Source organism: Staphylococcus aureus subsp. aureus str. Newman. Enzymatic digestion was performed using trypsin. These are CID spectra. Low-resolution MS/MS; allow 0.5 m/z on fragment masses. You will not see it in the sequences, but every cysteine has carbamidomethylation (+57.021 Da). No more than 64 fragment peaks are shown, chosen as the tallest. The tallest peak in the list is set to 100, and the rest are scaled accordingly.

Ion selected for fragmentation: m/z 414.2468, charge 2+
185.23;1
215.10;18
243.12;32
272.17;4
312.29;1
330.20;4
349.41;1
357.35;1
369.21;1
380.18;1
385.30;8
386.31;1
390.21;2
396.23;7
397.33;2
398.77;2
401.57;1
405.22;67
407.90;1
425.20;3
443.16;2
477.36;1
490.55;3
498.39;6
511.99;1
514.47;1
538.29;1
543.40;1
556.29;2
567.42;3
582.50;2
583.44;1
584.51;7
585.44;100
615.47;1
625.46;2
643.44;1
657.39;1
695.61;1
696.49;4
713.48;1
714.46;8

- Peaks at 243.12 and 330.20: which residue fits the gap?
  A gap of 87.08 fits serine (S), residue mass 87.03.

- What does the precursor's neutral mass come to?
  826.479 Da. Working: subtract the proton mass 1.00728 from the m/z, then multiply by 2.

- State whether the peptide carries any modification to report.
  Yes, the peptide has a heavy SILAC label on R7.

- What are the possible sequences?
  IESLLSR[+10.0083]
Certainty: 0.99

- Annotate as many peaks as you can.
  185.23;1 [unassigned]
215.10;18 [a2]
243.12;32 [b2]
272.17;4 [y2]
312.29;1 [unassigned]
330.20;4 [b3]
349.41;1 [unassigned]
357.35;1 [unassigned]
369.21;1 [unassigned]
380.18;1 [unassigned]
385.30;8 [y3]
386.31;1 [y3 iso1]
390.21;2 [unassigned]
396.23;7 [unassigned]
397.33;2 [unassigned]
398.77;2 [unassigned]
401.57;1 [unassigned]
405.22;67 [precursor-18(2+)]
407.90;1 [unassigned]
425.20;3 [b4-18]
443.16;2 [unassigned]
477.36;1 [unassigned]
490.55;3 [unassigned]
498.39;6 [y4]
511.99;1 [unassigned]
514.47;1 [unassigned]
538.29;1 [unassigned]
543.40;1 [unassigned]
556.29;2 [b5]
567.42;3 [y5-18]
582.50;2 [unassigned]
583.44;1 [unassigned]
584.51;7 [unassigned]
585.44;100 [y5]
615.47;1 [unassigned]
625.46;2 [b6-18]
643.44;1 [unassigned]
657.39;1 [unassigned]
695.61;1 [unassigned]
696.49;4 [y6-18]
713.48;1 [unassigned]
714.46;8 [y6]

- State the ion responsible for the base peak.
  Assignment for m/z 585.44: y5, i.e. the last 5 residues (SLLSR), charge 1+.

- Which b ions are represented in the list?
  b2, b3 and b5.